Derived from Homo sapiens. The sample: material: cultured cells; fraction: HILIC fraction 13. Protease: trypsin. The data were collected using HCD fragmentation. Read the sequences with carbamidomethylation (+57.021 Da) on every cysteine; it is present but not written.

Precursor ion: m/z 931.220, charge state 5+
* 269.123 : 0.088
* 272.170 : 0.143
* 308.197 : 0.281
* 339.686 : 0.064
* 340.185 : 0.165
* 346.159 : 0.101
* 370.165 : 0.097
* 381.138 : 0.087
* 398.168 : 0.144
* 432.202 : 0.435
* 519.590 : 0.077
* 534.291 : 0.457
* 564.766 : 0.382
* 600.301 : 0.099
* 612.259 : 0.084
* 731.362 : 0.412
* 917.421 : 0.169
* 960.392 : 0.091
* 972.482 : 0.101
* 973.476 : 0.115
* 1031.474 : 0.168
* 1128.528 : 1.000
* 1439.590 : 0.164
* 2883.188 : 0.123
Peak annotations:
ion	m/z
y2 +PR	272.170
y3 +C	432.202
y5 +WL	731.362
y7 +GE	917.421
y8 +N	1031.474
y9 +P	1128.528
y9²⁺	564.766
b9	972.482
b24²⁺	1439.590
int(PNG)	269.123
int(PPL)	308.197
int(LPE)	340.185
int(PNGE)	398.168
int(PPLPE)	534.291
Proposed sequence: VCKDGGELLCCDTCPSSYHIHCLN(deam)PPLPEIPNGEWLCPR [about even, 50%]; alternatively VCKDGGELLCCDTCPSSYHIHCLNPPLPEIPNGEWLCPR isolated at M+1 [less likely, 10%]; alternatively anything else [about even, 40%]
The 1 Da shift has two readings: isotope or deamidation.
Observed mass: 4651.064 Da